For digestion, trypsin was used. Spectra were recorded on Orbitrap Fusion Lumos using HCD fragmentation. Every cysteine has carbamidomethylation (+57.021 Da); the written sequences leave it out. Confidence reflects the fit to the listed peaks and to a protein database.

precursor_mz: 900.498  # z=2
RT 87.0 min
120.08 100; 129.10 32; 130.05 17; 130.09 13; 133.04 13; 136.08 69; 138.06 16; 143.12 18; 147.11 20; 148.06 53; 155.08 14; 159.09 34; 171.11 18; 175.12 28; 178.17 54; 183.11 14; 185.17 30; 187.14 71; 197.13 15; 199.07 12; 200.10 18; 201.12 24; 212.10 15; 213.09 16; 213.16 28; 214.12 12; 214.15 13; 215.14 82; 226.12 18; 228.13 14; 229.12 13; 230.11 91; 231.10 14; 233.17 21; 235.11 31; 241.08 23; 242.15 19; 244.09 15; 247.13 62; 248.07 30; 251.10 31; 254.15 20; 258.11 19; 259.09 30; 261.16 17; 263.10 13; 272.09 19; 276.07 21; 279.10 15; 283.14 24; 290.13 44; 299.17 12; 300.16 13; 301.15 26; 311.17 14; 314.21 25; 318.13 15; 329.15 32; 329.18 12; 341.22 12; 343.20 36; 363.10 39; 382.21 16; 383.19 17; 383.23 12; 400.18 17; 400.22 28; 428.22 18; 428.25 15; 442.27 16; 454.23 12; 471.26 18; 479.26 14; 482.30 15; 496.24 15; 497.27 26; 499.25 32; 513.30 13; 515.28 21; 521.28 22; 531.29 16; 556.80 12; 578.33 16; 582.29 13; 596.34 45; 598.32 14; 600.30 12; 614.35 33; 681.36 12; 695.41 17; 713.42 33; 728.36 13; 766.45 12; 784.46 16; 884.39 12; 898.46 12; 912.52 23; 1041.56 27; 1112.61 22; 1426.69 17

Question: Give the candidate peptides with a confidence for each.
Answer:
* TLVNSVVAQEAVTQIVE, probability 99%

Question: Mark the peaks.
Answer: 130.05: y1-H2O, 148.06: y1, 187.14: a2, 197.13: b2-H2O, 215.14: b2, 229.12: y2-H2O, 247.13: y2, 283.14: int VNS-H2O, 299.17: int VAQ, 300.16: int EAV, 301.15: int VNS, 311.17: int VTQ-H2O, 314.21: b3, 329.15: int AQE, 329.18: int VTQ, 341.22: int QIV, 343.20: int TQI, 400.18: int AQEA, 400.22: int VNSV, 428.22: int VAQE, 428.25: b4, 442.27: int VTQI, 497.27: b5-H2O, 515.28: b5, 596.34: b6-H2O, 614.35: b6, 695.41: b7-H2O, 713.42: b7, 766.45: b8-H2O, 784.46: b8, 912.52: b9, 1041.56: b10, 1112.61: b11

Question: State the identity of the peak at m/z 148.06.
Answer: m/z: 148.06 | Ion: y1 | Description: the last residue (E), charge 1+

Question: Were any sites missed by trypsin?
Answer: Count: 0.

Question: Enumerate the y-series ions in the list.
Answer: y1 and y2.